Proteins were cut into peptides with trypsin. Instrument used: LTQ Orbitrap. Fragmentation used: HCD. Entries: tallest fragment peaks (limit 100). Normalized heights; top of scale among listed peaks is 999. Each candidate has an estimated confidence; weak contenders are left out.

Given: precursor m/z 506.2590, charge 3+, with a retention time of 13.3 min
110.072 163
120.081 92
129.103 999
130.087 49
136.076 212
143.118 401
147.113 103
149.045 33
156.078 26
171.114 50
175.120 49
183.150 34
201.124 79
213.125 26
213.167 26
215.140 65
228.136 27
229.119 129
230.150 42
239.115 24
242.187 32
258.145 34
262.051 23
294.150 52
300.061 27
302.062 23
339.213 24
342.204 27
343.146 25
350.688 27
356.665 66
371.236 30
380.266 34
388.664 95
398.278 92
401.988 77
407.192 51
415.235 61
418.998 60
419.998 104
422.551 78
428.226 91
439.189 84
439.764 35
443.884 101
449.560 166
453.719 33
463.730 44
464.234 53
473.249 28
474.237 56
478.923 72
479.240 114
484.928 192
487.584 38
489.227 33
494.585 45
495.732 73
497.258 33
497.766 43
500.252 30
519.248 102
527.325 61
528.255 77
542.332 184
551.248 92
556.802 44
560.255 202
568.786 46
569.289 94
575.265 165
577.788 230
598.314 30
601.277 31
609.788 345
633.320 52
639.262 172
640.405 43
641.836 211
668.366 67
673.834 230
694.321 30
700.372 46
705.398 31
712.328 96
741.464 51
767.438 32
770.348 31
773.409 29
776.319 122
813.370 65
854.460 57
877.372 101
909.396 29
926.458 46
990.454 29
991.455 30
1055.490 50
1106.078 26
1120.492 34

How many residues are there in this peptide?
13 residues in total.

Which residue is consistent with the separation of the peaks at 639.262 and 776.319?
The interval measures 137.057 and matches histidine (H), residue mass 137.059.

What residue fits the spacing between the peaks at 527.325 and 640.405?
Observed difference: 113.080. Matching residue: leucine or isoleucine (L/I). Residue mass: 113.084.

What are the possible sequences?
GLKVEITHC[Carbamidomethyl]GQM[Oxidation]K
Confidence: firm

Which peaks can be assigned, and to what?
110.072 is imm. H; 129.103 is y1-H2O; 130.087 is y1-NH3; 143.118 is a2; 147.113 is y1; 171.114 is b2; 230.150 is y2-CH4SO; 294.150 is y2; 342.204 is int VEI; 356.665 is y6-CH4SO++; 371.236 is b7++; 380.266 is b4-H2O; 388.664 is y6++; 398.278 is b4; 407.192 is y7-CH4SO++; 415.235 is y4-CH4SO; 439.189 is y7++; 439.764 is b8++; 449.560 is y11+++; 463.730 is y8-CH4SO++; 484.928 is precursor-CH4SO+++; 495.732 is y8++; 500.252 is precursor-H2O+++; 527.325 is b5; 528.255 is y9-CH4SO++; 551.248 is y9-H2O++; 560.255 is y9++; 575.265 is y5-CH4SO; 577.788 is y10-CH4SO++; 601.277 is y10-NH3++; 609.788 is y10++; 639.262 is y5; 640.405 is b6; 641.836 is y11-CH4SO++; 673.834 is y11++; 712.328 is y6-CH4SO; 776.319 is y6; 813.370 is y7-CH4SO; 877.372 is y7; 926.458 is y8-CH4SO; 990.454 is y8; 991.455 is y8 isotope